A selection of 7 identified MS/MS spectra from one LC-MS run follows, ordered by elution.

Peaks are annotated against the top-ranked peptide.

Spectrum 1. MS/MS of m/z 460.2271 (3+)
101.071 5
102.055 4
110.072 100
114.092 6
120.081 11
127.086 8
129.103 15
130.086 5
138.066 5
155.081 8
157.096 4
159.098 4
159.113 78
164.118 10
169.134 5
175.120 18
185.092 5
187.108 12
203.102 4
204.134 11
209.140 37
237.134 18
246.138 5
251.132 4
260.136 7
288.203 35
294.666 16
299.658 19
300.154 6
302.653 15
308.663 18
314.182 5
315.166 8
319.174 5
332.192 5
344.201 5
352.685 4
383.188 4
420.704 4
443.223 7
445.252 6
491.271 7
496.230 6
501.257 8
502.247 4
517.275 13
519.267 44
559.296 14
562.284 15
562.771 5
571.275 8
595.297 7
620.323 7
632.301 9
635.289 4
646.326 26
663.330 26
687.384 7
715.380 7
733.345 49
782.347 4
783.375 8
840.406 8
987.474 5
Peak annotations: imm. H = 110.072, imm. F = 120.081, y1 = 175.120, a2 = 209.140, b2 = 237.134, y3-NH3 = 314.182, y8-H2O^2+ = 383.188, y9^2+ = 420.704, y5 = 445.252, y6 = 559.296, y12-NH3^2+ = 562.771, y12^2+ = 571.275, b6 = 595.297, y7 = 646.326, y9 = 840.406, y10 = 987.474
Peptide: HVGPFGHSNGGGVR isolated at M+1
Match confidence: fairly high

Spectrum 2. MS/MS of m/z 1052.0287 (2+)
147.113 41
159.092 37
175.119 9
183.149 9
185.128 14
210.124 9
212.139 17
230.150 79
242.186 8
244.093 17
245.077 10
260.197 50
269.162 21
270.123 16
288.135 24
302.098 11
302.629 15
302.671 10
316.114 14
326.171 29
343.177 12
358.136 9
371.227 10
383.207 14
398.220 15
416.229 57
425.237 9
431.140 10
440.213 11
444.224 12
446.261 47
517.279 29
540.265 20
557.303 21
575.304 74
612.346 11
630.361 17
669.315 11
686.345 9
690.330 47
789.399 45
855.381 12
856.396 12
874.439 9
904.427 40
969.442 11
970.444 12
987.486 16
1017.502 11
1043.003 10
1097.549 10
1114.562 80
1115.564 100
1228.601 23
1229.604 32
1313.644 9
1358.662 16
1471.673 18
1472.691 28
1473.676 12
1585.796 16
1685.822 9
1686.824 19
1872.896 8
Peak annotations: y1 = 147.113, imm. W = 159.092, b2-H2O = 212.139, b2 = 230.150, y2-H2O = 242.186, NE internal = 244.093, DE internal = 245.077, y2 = 260.197, WT-H2O internal = 270.123, WT internal = 288.135, DEG internal = 302.098, EGE internal = 316.114, PID internal = 326.171, NEN internal = 358.136, y3-H2O = 371.227, b3-H2O = 398.220, b3 = 416.229, PIDV internal = 425.237, DEGE internal = 431.140, NPID internal = 440.213, y4 = 446.261, b4 = 517.279, PIDVD internal = 540.265, y5 = 575.304, b5-H2O = 612.346, b5 = 630.361, y6 = 690.330, y7 = 789.399, y8 = 904.427, b8 = 987.486, y9 = 1017.502, y10 = 1114.562, y10 13C = 1115.564, y11 = 1228.601, y11 13C = 1229.604, y15 = 1685.822, y15 13C = 1686.824
Peptide: TKWTLNENPIDVDEGELK isolated at M+2
Match confidence: fairly high

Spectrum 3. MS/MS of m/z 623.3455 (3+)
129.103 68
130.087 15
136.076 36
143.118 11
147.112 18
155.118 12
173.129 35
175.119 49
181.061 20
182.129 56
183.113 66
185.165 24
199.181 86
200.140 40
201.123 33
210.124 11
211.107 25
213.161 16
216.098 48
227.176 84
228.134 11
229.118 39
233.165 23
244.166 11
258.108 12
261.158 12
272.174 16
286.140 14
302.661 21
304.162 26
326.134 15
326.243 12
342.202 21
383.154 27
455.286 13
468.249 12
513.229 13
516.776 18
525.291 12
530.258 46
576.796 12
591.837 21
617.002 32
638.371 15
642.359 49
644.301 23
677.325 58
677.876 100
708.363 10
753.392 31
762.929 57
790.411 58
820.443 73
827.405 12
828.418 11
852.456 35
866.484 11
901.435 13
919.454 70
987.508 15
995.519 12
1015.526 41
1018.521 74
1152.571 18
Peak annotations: y1 = 175.119, a2 = 200.140, b2-H2O = 210.124, b2-NH3 = 211.107, b2 = 228.134, y2 = 272.174, DGL internal = 286.140, b3-NH3 = 326.134, EVI internal = 342.202, b4-NH3 = 383.154, y4-NH3 = 525.291, y10^2+ = 591.837, prec-H2O^3+ = 617.002, y5-NH3 = 638.371, y11^2+ = 642.359, y12^2+ = 677.876, y14^2+ = 762.929, y15^2+ = 820.443, y7-NH3 = 866.484, y8-NH3 = 995.519
Peptide: QVDGLATGLEEVINRPR isolated at M+1
Match confidence: fairly high

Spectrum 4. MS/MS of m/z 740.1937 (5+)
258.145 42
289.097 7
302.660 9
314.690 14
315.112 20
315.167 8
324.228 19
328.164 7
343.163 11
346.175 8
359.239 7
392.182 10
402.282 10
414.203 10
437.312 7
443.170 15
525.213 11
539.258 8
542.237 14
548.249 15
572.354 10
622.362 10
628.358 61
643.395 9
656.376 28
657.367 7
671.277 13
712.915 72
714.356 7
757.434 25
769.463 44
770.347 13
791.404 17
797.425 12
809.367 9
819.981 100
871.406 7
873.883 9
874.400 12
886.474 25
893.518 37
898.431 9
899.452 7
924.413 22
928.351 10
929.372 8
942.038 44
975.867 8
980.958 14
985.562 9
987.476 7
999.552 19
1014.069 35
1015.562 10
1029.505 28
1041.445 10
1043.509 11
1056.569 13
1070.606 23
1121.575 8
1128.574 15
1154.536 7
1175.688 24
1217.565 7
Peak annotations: EK internal = 258.145, C(+57.02)Q internal = 289.097, y5^2+ = 314.690, b3 = 315.112, EGK internal = 315.167, PII internal = 324.228, PFT-H2O internal = 328.164, PFT internal = 346.175, y3 = 402.282, b4 = 443.170, b5-NH3 = 525.213, b5 = 542.237, y16^3+ = 628.358, y11^2+ = 656.376, y17^3+ = 657.367, b6 = 671.277, y12^2+ = 712.915, y6 = 757.434, y13^2+ = 769.463, b7 = 770.347, y14^2+ = 819.981, b8 = 871.406, y15^2+ = 893.518, b17-NH3^2+ = 898.431, y16^2+ = 942.038, y26^3+ = 975.867, y17^2+ = 985.562, y18^2+ = 1014.069, y9 = 1056.569, y19^2+ = 1070.606, y21^2+ = 1175.688
Peptide: GPC(+57.02)QVEVTC(+57.02)EGKPIIGSPFTILVRPTTEPEKVR isolated at M+2
Match confidence: high

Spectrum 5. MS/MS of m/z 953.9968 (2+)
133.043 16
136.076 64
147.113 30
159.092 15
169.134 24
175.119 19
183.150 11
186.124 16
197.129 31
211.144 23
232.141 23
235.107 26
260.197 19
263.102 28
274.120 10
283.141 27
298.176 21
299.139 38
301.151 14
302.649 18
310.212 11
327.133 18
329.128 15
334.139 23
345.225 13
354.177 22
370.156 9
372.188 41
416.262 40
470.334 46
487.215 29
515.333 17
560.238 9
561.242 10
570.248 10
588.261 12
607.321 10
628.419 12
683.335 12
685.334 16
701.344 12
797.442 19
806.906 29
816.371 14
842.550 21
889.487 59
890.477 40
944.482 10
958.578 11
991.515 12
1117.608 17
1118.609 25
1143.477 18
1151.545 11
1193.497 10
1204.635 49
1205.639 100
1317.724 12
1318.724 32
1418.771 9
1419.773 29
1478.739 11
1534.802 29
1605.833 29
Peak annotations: imm. C(cam) = 133.043, y1 = 175.119, y2 = 232.141, b3-H2O = 283.141, b3 = 301.151, y3 = 345.225, b4-H2O = 354.177, b4 = 372.188, y4 = 416.262, b5 = 487.215, y5 = 515.333, b6-H2O = 570.248, b6 = 588.261, y6 = 628.419, b7-H2O = 683.335, b7 = 701.344, y8 = 842.550, prec-NH3^2+ = 944.482, y10 = 1117.608, y10 13C = 1118.609, y11 = 1204.635, y11 13C = 1205.639, y12 = 1317.724, y12 13C = 1318.724, y13 = 1418.771, y13 13C = 1419.773
Peptide: DGKADTISC(+57.02)DTLLVAIGR isolated at M+2
Match confidence: high

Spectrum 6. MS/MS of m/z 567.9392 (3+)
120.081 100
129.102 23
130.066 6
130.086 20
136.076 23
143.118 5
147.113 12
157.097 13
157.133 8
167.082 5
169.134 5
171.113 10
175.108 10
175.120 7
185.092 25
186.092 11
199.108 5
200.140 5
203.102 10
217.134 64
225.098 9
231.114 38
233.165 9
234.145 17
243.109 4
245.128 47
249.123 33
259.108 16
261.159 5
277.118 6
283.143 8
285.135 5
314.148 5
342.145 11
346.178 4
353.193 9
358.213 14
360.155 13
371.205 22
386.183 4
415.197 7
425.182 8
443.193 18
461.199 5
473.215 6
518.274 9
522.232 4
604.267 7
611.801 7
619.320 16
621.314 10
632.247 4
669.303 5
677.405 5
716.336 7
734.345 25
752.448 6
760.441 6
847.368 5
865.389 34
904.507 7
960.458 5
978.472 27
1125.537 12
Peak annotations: imm. F = 120.081, y1-H2O = 129.102, y1-NH3 = 130.086, y1 = 147.113, TP-CO internal = 171.113, TT-CO internal = 175.108, TT-H2O internal = 185.092, TP internal = 199.108, TT internal = 203.102, PF-CO internal = 217.134, HS internal = 225.098, FL-CO internal = 233.165, y2 = 234.145, PF internal = 245.128, a2 = 249.123, b2-H2O = 259.108, FL internal = 261.159, b2 = 277.118, FH internal = 285.135, TPF internal = 346.178, y3-H2O = 353.193, PFL internal = 358.213, b3-H2O = 360.155, y3 = 371.205, TFH internal = 386.183, b4-H2O = 461.199, TFHS internal = 473.215, y4 = 518.274, y10^2+ = 611.801, y5 = 619.320, y6-H2O = 716.336, y6 = 734.345, y7 = 865.389, y8-H2O = 960.458, y8 = 978.472, y9 = 1125.537
Peptide: EFTTPFLMDTFHSK isolated at M+1
Match confidence: high

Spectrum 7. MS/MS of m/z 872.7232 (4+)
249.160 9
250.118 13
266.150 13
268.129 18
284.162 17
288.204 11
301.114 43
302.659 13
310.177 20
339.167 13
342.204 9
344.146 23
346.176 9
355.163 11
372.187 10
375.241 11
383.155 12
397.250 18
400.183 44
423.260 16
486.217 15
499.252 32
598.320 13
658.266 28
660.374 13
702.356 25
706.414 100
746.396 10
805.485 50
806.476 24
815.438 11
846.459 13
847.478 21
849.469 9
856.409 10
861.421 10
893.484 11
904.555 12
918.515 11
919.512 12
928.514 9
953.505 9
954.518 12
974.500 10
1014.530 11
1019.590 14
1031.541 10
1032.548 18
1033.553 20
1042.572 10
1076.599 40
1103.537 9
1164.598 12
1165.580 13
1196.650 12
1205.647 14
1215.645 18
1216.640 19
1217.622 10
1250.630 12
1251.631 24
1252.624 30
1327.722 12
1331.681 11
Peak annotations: VPS-H2O internal = 266.150, VPS internal = 284.162, b3 = 301.114, y2 = 310.177, a4 = 372.187, b4-NH3 = 383.155, b4 = 400.183, y3 = 423.260, PTSAE internal = 486.217, b5 = 499.252, b6 = 598.320, y6 = 706.414, y7 = 805.485, y8 = 904.555, y9 = 1019.590, y10 = 1076.599, y11 = 1205.647, b12 = 1215.645, b12 13C = 1216.640
Peptide: NADVVVGFVASRPLDAISLPTSAEGDVVPSVIYK isolated at M+2
Match confidence: fairly high

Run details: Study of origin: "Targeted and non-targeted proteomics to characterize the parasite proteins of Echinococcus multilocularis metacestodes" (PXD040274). The sample is from Echinococcus multilocularis. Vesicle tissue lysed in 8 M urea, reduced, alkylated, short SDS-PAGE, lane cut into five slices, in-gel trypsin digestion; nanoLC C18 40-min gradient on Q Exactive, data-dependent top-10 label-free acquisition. Conditions of this sample: material: metacestode vesicle tissue; method: nanoLC C18, Q Exactive, data-dependent label-free. Enzyme used for proteolysis: trypsin. Fragmentation technique: HCD.